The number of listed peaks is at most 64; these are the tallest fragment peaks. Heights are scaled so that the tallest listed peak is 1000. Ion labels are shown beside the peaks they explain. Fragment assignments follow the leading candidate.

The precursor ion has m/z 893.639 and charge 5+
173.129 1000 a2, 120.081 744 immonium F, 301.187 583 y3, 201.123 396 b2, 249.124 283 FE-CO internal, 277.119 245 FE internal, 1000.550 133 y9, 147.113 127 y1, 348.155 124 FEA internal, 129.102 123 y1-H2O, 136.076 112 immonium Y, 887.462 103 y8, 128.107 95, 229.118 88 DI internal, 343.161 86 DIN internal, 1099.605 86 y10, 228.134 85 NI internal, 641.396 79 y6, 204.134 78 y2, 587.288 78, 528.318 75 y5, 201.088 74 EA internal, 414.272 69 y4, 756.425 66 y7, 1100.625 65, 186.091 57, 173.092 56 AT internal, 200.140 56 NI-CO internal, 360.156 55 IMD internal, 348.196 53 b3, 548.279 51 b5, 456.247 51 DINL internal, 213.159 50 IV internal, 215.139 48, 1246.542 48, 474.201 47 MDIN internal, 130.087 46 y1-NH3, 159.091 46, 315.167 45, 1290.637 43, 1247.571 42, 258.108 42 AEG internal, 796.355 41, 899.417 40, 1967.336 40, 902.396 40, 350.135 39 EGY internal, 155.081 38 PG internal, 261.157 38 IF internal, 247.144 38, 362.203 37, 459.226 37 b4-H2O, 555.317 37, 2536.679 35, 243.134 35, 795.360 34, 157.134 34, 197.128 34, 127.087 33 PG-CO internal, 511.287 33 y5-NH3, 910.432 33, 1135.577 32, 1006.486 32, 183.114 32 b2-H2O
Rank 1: SIFEAEGYIVHEATDGNEMHNILSDHDINLVIMDINLPGK
How sure: very likely
Elemental formula: C195H303N51O65S2
Monoisotopic mass: 4463.1414 Da
Explained intensity: 83%
Source protein: Aerobic respiration control protein ArcA (arcA, B4EY55)
Protein positions: 21-60

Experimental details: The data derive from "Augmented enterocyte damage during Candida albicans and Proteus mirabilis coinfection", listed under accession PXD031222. Species in the dataset: Candida albicans and Proteus mirabilis HI4320. Sample conditions: strain: HI4320; medium: KBM cell culture medium; treatment: none (unconditioned medium); time: 5 h. Digested with trypsin. Instrument | Q Exactive HF.